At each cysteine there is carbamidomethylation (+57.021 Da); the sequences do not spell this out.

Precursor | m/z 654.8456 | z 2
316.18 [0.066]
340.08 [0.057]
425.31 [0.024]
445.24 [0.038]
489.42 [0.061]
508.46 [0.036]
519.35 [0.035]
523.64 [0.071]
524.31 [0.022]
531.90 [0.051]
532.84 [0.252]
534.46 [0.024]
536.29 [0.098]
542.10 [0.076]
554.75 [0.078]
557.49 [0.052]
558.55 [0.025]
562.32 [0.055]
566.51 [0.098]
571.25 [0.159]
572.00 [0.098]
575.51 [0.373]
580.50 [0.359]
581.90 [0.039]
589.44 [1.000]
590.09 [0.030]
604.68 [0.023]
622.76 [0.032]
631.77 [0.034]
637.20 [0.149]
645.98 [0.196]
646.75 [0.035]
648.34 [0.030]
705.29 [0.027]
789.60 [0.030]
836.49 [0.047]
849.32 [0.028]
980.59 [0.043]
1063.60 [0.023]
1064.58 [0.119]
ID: SLGAGSSTKM(+15.99)QIL [99%]
Mods: oxidation on M10
Theoretical neutral mass: 1307.6755 Da
Mass error: +0.9 ppm
Matched intensity: 51%
Cleavages seen: 6 of 12
Protein: Plasma serine protease inhibitor (SERPINA5, P05154)
Location: 80-92
Precursor neutral mass: 1307.677 Da
Order taken from the database: S1-A4, G5-S6, S7-T8, M10-Q11
What each peak is:
- 589.44: b12^2
- 580.50: b12-18^2
- 532.84: b11^2
- 645.98: precursor-18^2
- 1064.58: b11
- 836.49: y7
- 980.59: y9
- 648.34: y5
- 789.60: b9

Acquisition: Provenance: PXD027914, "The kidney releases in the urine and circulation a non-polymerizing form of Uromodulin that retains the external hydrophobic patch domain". Origin (species): Homo sapiens. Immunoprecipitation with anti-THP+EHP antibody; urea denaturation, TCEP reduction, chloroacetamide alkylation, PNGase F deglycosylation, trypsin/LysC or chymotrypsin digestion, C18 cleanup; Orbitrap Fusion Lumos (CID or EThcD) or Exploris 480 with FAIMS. The sample: method: Orbitrap Fusion Lumos, chymotrypsin digest, CID. The protease here was chymotrypsin. Fragmentation = CID. The fragment scans are low resolution (about ±0.5 m/z).